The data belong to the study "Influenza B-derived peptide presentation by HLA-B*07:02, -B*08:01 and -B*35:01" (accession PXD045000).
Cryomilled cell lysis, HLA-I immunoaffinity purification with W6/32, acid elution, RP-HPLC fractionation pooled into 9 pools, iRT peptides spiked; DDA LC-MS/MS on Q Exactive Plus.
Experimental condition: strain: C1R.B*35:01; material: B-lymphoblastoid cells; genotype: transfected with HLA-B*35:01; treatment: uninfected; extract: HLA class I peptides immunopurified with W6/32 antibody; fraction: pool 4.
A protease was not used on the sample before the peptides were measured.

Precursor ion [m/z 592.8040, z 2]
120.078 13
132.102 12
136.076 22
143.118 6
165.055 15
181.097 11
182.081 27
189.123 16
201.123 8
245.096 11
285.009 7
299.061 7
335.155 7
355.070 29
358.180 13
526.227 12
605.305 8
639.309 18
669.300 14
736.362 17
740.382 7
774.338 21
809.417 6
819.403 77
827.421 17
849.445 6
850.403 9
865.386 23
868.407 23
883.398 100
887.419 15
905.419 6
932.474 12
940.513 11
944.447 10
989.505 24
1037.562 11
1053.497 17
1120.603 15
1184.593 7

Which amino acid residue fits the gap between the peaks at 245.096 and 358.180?
The residue mass of leucine or isoleucine (L/I) is 113.084, which matches the gap of 113.084.

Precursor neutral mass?
From (m/z − 1.00728) × 2 we get 1183.593 Da.

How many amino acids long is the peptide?
The peptide is 11 residues long.

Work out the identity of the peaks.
{"y1": 132.10, "y2": 189.12, "y8": 827.42, "y9": 940.51, "y10": 1037.56, "b2": 245.10, "b3": 358.18, "b6": 669.30, "b6^2+": 335.16, "b8": 883.40, "b10": 1053.50, "y8-H2O": 809.42, "b2-CH4SO": 181.10, "b6-CH4SO": 605.31, "b8-CH4SO": 819.40, "b8-H2O": 865.39, "b10-CH4SO": 989.51, "p": 1184.59}

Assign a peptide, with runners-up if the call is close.
M[Oxidation]PISSHVDLGL - 99%